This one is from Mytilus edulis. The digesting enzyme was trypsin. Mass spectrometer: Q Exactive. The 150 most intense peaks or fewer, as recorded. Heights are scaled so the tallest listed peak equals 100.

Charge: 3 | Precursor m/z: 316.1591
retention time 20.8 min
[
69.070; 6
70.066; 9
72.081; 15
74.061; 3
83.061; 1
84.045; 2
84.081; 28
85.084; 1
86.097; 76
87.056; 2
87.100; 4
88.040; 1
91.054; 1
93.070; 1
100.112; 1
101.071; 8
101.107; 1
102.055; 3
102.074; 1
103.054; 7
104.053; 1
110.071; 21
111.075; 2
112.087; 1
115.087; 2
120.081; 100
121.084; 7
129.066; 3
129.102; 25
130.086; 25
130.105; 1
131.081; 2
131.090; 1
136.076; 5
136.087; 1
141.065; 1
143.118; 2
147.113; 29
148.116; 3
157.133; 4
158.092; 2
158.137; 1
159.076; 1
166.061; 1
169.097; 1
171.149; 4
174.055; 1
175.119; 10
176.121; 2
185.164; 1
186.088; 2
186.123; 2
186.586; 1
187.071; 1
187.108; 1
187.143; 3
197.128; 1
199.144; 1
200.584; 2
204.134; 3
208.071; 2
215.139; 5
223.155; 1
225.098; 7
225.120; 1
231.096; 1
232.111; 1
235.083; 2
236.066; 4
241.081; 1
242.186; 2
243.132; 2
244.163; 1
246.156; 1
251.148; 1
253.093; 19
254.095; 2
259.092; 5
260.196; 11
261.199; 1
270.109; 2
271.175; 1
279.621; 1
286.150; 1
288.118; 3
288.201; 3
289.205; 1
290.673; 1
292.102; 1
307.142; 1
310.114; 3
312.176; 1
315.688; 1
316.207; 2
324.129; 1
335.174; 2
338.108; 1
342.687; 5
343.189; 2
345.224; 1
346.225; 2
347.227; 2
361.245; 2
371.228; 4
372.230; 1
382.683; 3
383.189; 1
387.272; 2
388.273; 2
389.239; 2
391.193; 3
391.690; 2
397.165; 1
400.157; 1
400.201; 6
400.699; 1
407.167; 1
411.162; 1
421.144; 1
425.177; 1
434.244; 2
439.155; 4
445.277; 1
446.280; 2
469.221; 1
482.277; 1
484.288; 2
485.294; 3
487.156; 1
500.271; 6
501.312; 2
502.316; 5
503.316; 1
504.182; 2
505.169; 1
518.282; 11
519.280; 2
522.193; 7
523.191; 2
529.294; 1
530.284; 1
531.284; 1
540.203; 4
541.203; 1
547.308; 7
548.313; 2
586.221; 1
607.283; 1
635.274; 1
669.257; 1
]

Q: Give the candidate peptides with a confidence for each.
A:
* FDHGETIK - 0.95

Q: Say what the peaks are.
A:
y1^2 74.06
imm E-H2O 84.05
imm K-NH3 84.08
imm K-NH3 isotope 85.08
imm L/I 86.10
imm L/I isotope 87.10
imm D 88.04
imm K 101.11
imm E 102.06
imm H 110.07
imm H isotope 111.08
imm F 120.08
imm F isotope 121.08
y1-H2O 129.10
y1-NH3 130.09
y1-H2O isotope 130.11
y1-NH3 isotope 131.09
y1 147.11
y1 isotope 148.12
GE-CO internal 159.08
GE internal 187.07
TI-CO internal 187.14
TI-H2O internal 197.13
b3^2 200.58
TI internal 215.14
DH-CO internal 225.10
ET internal 231.10
y2-H2O 242.19
DH internal 253.09
DH internal isotope 254.10
y2 260.20
y2 isotope 261.20
GET-H2O internal 270.11
GET internal 288.12
DHG internal 310.11
HGE internal 324.13
y6^2 342.69
y6^2 isotope 343.19
y3 361.25
y7-H2O^2 391.19
y7-NH3^2 391.69
b3 400.16
y7^2 400.20
y7^2 isotope 400.70
HGET internal 425.18
DHGE internal 439.16
y5-H2O 529.29
y5-NH3 530.28
y5 547.31
y5 isotope 548.31
b5 586.22
b6-H2O 669.26

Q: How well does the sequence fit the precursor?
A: The calculated m/z comes out at 316.1591, for an error of -0.1 ppm.

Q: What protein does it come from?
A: SLC8A (MEDL_51639, A0A8S3U1S0), residues 488 to 495.